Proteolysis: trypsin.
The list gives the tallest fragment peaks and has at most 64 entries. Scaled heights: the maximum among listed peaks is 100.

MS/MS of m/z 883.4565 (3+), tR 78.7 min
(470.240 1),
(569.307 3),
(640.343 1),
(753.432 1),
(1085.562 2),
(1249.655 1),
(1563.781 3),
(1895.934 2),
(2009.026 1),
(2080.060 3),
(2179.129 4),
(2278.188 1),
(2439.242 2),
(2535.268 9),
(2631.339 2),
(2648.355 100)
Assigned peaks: 1563.781 is y14, 1895.934 is y17, 2009.026 is y18, 2080.060 is y19, 2179.129 is y20, 2278.188 is y21, 2535.268 is y23, 470.240 is b4, 569.307 is b5, 640.343 is b6, 753.432 is b7, 1085.562 is b10, 2648.355 is prec
Interpretation: LPC[Carbamidomethyl]VVAINAFPTDTKAELDFVEAK
Estimated confidence: 90%
Other contenders: -
Chemical formula: C120H190N28O37S
Calculated monoisotopic mass: 2647.3567 Da
Bonds covered: 7 of 23
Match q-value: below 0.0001
Order taken from the database: P2-C3, N8-F10, P11-K24